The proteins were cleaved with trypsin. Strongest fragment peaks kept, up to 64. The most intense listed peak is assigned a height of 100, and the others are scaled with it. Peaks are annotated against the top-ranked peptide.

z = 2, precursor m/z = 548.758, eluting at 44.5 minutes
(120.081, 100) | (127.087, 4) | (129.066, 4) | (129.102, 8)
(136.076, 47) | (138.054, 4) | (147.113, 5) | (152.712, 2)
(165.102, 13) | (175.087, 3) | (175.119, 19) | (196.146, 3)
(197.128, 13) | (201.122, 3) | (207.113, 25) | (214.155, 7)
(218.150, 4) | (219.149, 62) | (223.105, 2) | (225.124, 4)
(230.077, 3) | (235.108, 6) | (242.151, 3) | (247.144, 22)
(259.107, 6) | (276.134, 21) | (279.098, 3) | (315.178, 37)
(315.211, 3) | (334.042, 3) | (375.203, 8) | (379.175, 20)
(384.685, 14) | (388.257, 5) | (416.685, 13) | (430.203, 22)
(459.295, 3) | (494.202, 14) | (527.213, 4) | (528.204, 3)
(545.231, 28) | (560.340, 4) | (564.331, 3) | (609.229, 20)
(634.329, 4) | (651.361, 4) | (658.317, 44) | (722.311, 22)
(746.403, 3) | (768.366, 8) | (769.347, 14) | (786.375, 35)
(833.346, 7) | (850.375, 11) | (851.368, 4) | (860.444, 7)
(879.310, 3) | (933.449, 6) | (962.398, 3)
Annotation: 120.081 is Imm-F; 219.149 is a2; 658.317 is y6-CH4SO; 315.178 is y3-CH4SO; 786.375 is y7-CH4SO; 545.231 is y5-CH4SO; 722.311 is y6; 247.144 is b2; 430.203 is y4-CH4SO; 276.134 is internal FQ; 379.175 is y3; 609.229 is y5; 175.119 is y1; 494.202 is y4; 416.685 is y7-H2O++; 850.375 is y7; 375.203 is b3; 214.155 is internal QI-CO; 833.346 is y7-NH3; 242.151 is internal QI
Best candidate: VFQIDDGM[+15.9949]R
Assignment confidence: very high
PTMs: oxidation on M8
Theoretical neutral mass: 1095.5019 Da
Explained intensity: 67%
Species: Salpingoeca rosetta
Neutral mass: 1095.501 Da